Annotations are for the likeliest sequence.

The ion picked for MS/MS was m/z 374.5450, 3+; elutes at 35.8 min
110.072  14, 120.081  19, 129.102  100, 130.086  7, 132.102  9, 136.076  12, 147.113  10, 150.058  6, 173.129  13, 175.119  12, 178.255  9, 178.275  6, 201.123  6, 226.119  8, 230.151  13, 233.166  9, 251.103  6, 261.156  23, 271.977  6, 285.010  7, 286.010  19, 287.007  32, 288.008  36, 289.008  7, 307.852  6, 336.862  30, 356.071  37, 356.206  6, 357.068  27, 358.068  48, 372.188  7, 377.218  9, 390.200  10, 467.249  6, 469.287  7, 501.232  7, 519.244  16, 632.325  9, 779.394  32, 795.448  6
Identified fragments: 147.113 y1, 261.156 y2, 390.200 y3, 519.244 y4, 632.325 y5, 779.394 y6, 129.102 y1-H2O, 130.086 y1-NH3, 372.188 y3-H2O, 501.232 y4-H2O, 377.218 internal TKF, 120.081 imm(F)
Peptide candidates: {"ITKFIEENK": "secure"}
Formula: C51H84N12O16
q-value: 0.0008
Taxon: Homo sapiens
Measured neutral mass: 1120.613 Da
Residues the ladder does not order: I1-K3

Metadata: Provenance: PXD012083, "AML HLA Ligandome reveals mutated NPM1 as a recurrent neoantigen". The sample comes from Homo sapiens. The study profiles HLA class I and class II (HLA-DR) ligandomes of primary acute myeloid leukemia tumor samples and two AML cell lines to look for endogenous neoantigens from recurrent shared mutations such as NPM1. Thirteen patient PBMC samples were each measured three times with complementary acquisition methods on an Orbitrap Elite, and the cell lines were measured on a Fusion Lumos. Sample details: clinical group: acute myeloid leukemia; extract: HLA-bound peptides (immunoprecipitation). Protease treatment was omitted before the peptides were measured. Fragmented by HCD.